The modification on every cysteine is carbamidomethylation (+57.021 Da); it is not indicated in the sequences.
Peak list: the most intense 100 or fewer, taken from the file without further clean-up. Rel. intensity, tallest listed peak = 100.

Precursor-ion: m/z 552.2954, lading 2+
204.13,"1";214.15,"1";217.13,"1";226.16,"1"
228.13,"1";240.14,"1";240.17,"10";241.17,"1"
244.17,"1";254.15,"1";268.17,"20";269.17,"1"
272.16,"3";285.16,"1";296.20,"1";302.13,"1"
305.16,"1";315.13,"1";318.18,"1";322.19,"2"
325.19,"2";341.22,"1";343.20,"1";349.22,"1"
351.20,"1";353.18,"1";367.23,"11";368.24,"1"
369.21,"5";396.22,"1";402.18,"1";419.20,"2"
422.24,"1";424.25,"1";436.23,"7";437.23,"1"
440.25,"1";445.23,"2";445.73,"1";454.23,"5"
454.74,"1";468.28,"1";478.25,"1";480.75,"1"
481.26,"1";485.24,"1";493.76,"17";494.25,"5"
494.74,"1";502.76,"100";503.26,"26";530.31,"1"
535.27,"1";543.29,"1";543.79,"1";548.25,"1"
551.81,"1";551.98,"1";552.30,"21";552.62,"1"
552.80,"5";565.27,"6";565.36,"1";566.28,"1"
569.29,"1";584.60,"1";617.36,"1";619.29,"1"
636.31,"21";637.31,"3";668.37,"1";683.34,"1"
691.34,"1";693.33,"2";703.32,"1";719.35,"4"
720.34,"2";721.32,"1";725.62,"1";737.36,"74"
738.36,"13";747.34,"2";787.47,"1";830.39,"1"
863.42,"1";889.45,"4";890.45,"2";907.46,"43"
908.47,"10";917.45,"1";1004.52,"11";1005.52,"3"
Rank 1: VPK[Acetyl]TAENFR
Est. probability: 99%
Modifications: acetylation on K3; Monoisotopic mass: 1102.5771 Da; Explained intensity: 94%; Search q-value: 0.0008; Observed mass: 1102.576 Da; Order not fixed by the main ion series: F8-R9
Ions assigned:
m/z 240.17: PK[Acetyl]-CO internal
m/z 241.17: PK[Acetyl]-CO internal isotope
m/z 244.17: K[Acetyl]T-CO internal
m/z 254.15: K[Acetyl]T-H2O internal
m/z 268.17: PK[Acetyl] internal
m/z 269.17: PK[Acetyl] internal isotope
m/z 272.16: K[Acetyl]T internal
m/z 302.13: TAE internal
m/z 305.16: y2-NH3
m/z 315.13: AEN internal
m/z 322.19: y2
m/z 325.19: K[Acetyl]TA-H2O internal
m/z 343.20: K[Acetyl]TA internal
m/z 349.22: b3-H2O
m/z 351.20: PK[Acetyl]T-H2O internal
m/z 367.23: b3
m/z 368.24: b3 isotope
m/z 369.21: PK[Acetyl]T internal
m/z 419.20: y3-NH3
m/z 436.23: y3
m/z 437.23: y3 isotope
m/z 440.25: PK[Acetyl]TA internal
m/z 445.23: y7-H2O^2+
m/z 445.73: y7-H2O^2+ isotope
m/z 454.23: y7^2+
m/z 454.74: y7^2+ isotope
m/z 468.28: b4
m/z 493.76: y8-H2O^2+
m/z 494.25: y8-H2O^2+ isotope
m/z 502.76: y8^2+
m/z 503.26: y8^2+ isotope
m/z 543.29: parent-H2O^2+
m/z 543.79: parent-H2O^2+ isotope
m/z 548.25: y4-NH3
m/z 552.30: parent^2+
m/z 552.80: parent^2+ isotope
m/z 565.27: y4
m/z 566.28: y4 isotope
m/z 569.29: PK[Acetyl]TAE internal
m/z 619.29: y5-NH3
m/z 636.31: y5
m/z 637.31: y5 isotope
m/z 683.34: PK[Acetyl]TAEN internal
m/z 719.35: y6-H2O
m/z 737.36: y6
m/z 738.36: y6 isotope
m/z 889.45: y7-H2O
m/z 890.45: y7-H2O isotope
m/z 907.46: y7
m/z 908.47: y7 isotope
m/z 1004.52: y8
m/z 1005.52: y8 isotope

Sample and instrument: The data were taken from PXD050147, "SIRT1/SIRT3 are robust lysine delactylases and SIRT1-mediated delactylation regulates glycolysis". Biological source: Homo sapiens. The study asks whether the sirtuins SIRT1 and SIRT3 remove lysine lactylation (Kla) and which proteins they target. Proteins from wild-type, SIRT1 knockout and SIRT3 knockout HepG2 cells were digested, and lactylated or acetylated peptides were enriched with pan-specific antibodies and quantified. Digestion was done with trypsin. Spectra from Q Exactive HF, fragmentation method HCD.